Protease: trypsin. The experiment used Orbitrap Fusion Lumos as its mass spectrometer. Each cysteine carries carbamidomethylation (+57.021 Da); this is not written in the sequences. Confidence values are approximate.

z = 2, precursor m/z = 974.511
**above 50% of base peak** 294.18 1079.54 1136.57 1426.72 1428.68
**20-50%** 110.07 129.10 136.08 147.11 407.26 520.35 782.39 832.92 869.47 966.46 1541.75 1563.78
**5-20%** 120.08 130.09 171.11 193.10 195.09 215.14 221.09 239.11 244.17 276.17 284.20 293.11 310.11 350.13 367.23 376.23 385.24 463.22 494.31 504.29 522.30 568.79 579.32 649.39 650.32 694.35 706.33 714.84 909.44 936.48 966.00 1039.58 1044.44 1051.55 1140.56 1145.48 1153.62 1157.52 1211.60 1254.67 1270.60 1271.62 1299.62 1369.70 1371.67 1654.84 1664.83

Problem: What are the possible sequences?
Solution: VAITHGDTNGIGYELIFK
Match confidence: 99%

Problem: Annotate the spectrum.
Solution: 110.07 imm H; 120.08 imm F; 129.10 y1-H2O; 130.09 y1-NH3; 136.08 imm Y; 147.11 y1; 171.11 b2; 193.10 internal GY-CO; 195.09 internal HG; 215.14 internal IT; 221.09 internal GY; 239.11 internal TH; 276.17 y2-H2O; 284.20 b3; 293.11 internal YE; 294.18 y2; 310.11 internal HGD; 350.13 internal GYE; 367.23 b4-H2O; 385.24 b4; 407.26 y3; 463.22 internal IGYE; 494.31 a5; 504.29 b5-H2O; 520.35 y4; 522.30 b5; 568.79 b12²⁺; 579.32 b6; 649.39 y5; 650.32 b13²⁺; 694.35 b7; 706.33 b14-NH3²⁺; 714.84 b14²⁺; 782.39 y14²⁺; 832.92 y15²⁺; 869.47 y7; 909.44 b9; 966.00 prec-NH3²⁺; 966.46 b10; 1039.58 y9; 1051.55 a11; 1079.54 b11; 1136.57 b12; 1153.62 y10; 1254.67 y11; 1299.62 b13; 1369.70 y12; 1426.72 y13; 1428.68 b14; 1541.75 b15; 1563.78 y14; 1654.84 b16; 1664.83 y15

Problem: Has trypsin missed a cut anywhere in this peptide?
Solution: No missed cleavages.